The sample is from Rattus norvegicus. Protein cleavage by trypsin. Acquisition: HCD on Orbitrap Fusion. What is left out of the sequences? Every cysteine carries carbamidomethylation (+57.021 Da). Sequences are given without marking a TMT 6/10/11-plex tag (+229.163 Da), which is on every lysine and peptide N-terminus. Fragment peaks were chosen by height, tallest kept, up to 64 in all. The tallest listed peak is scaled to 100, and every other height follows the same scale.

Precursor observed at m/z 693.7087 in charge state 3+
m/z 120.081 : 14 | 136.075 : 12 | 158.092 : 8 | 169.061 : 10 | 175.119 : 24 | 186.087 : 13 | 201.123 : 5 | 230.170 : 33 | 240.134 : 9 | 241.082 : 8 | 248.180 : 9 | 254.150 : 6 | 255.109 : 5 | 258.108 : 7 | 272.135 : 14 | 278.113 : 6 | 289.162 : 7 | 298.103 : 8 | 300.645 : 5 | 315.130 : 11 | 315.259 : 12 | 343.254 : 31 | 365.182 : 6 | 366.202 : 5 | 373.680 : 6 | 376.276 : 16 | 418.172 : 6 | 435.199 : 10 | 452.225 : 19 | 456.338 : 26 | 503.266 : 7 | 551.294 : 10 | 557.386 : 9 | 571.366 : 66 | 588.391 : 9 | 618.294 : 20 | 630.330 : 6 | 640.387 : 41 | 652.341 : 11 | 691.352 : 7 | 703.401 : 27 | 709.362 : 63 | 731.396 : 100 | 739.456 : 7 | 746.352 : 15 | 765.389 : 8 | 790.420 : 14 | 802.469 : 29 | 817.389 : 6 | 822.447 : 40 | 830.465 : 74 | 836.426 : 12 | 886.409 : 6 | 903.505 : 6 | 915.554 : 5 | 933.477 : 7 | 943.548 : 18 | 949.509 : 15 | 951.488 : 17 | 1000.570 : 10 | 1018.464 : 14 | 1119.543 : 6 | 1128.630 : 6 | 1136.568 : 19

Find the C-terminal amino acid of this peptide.
R = arginine.

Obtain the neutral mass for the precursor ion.
It is 2078.104 Da, since (m/z − 1.00728) × 3 gives that value.

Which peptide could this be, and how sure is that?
{"LLDCVLGQEIGTVYNR": "very high, 99%"}

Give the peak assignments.
136.075  immonium Y
158.092  y1-NH3
175.119  y1
186.087  int. GQ
201.123  int. TV
230.170  tag ion
258.108  int. QE
272.135  y2-NH3
278.113  int. YN
289.162  y2
315.130  int. GQE
315.259  a1
343.254  b1
435.199  y3-NH3
452.225  y3
456.338  b2
551.294  y4
571.366  b3
652.341  y5
691.352  y6-H2O
703.401  a4
709.362  y6
731.396  b4
802.469  a5
822.447  y7
830.465  b5
915.554  a6
933.477  y8-H2O
943.548  b6
951.488  y8
1000.570  b7
1119.543  y10-NH3
1128.630  b8
1136.568  y10

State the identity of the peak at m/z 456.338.
The signal at m/z 456.338 is annotated b2: the first 2 residues (LL), charge 1+.

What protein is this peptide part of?
Metal transporter CNNM2 (Cnnm2, Q5U2P1), residues 396 to 411; the same sequence is also encoded elsewhere (other genes: 1).

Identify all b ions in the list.
b1, b2, b3, b4, b5, b6, b7 and b8.